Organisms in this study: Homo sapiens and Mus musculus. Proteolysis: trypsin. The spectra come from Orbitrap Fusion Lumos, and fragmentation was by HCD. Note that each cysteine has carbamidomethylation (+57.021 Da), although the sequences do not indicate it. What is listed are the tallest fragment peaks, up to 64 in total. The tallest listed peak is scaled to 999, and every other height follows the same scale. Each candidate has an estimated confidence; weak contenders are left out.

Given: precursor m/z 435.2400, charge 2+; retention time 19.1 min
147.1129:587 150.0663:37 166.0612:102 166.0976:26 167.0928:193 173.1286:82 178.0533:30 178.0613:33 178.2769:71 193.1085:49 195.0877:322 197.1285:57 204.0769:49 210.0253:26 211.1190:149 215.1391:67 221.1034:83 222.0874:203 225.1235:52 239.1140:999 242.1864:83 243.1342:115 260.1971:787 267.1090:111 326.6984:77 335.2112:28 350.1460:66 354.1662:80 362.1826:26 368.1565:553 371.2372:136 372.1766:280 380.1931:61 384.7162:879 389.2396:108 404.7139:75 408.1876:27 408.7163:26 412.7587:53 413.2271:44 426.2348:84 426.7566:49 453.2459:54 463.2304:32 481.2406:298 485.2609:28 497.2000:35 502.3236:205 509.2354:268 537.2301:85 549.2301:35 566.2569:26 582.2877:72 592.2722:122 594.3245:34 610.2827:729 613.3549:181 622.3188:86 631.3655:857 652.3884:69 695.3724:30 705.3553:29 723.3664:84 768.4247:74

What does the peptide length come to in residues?
Peptide length = 7 residues.

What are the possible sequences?
THEIEIK
Reliability: very strong, 99%

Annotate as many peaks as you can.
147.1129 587 y(1)
150.0663 37 unknown
166.0612 102 unknown
166.0976 26 unknown
167.0928 193 unknown
173.1286 82 unknown
178.0533 30 unknown
178.0613 33 unknown
178.2769 71 unknown
193.1085 49 unknown
195.0877 322 unknown
197.1285 57 unknown
204.0769 49 unknown
210.0253 26 unknown
211.1190 149 a(2)
215.1391 67 int EI-CO
221.1034 83 b(2)-H2O
222.0874 203 unknown
225.1235 52 int EI-H2O
239.1140 999 b(2)
242.1864 83 y(2)-H2O
243.1342 115 int EI
260.1971 787 y(2)
267.1090 111 int HE
326.6984 77 unknown
335.2112 28 unknown
350.1460 66 b(3)-H2O
354.1662 80 int EIE-H2O
362.1826 26 int HEI-H2O
368.1565 553 b(3)
371.2372 136 unknown
372.1766 280 int EIE
380.1931 61 int HEI
384.7162 879 y(6)++
389.2396 108 y(3)
404.7139 75 unknown
408.1876 27 unknown
408.7163 26 unknown
412.7587 53 unknown
413.2271 44 unknown
426.2348 84 parent-H2O++
426.7566 49 unknown
453.2459 54 a(4)
463.2304 32 b(4)-H2O
481.2406 298 b(4)
485.2609 28 int EIEI
497.2000 35 unknown
502.3236 205 y(4)
509.2354 268 int HEIE
537.2301 85 unknown
549.2301 35 unknown
566.2569 26 unknown
582.2877 72 a(5)
592.2722 122 b(5)-H2O
594.3245 34 unknown
610.2827 729 b(5)
613.3549 181 y(5)-H2O
622.3188 86 unknown
631.3655 857 y(5)
652.3884 69 unknown
695.3724 30 a(6)
705.3553 29 b(6)-H2O
723.3664 84 b(6)
768.4247 74 y(6)

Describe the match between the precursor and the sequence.
Calc. m/z 435.2400, error 0.0 ppm.

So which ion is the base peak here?
For m/z 239.1140, the assignment is b(2): the first 2 residues (TH), charge 1+.

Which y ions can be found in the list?
y1, y2, y3, y4, y5 and y6.